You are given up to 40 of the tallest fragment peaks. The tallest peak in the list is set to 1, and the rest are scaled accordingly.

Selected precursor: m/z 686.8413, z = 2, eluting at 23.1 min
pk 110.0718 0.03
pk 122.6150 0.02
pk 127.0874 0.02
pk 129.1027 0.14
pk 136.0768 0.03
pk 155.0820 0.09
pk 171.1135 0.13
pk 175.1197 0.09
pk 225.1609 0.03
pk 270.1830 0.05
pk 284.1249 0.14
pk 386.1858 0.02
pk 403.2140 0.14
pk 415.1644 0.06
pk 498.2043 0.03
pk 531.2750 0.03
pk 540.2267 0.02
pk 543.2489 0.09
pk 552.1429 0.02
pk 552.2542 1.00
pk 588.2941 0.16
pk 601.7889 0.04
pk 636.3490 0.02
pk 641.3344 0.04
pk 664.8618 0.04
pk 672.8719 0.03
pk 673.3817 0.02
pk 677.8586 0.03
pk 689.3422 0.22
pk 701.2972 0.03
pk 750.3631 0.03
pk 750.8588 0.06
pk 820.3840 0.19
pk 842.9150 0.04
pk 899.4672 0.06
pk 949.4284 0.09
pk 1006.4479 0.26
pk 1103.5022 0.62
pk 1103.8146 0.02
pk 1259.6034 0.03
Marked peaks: {"y1": 175.1197, "y3": 403.2140, "y4": 531.2750, "y5": 588.2941, "y6": 689.3422, "y7": 820.3840, "y8": 949.4284, "y9": 1006.4479, "y10": 1103.5022, "y10^2+": 552.2542, "y11^2+": 601.7889, "y12": 1259.6034, "b2": 171.1135, "b3": 270.1830, "y3-NH3": 386.1858, "y10-H2O^2+": 543.2489, "PG-CO internal": 127.0874, "PG internal": 155.0820, "PGE internal": 284.1249, "PGEM internal": 415.1644}
Best match: IGVPGEMTGQPMR
Confidence: 99%
Modifications: none
Molecular formula: C57H97N17O18S2
Calculated mass: 1371.6639 Da
Precursor error: +3.0 ppm
Intensity explained: 82%
Cleavages seen: 11 of 12

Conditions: Biological source: Desulfofundulus sp. TPOSR. Protease used: trypsin. Acquisition details: instrument Orbitrap Exploris 480, fragmentation HCD.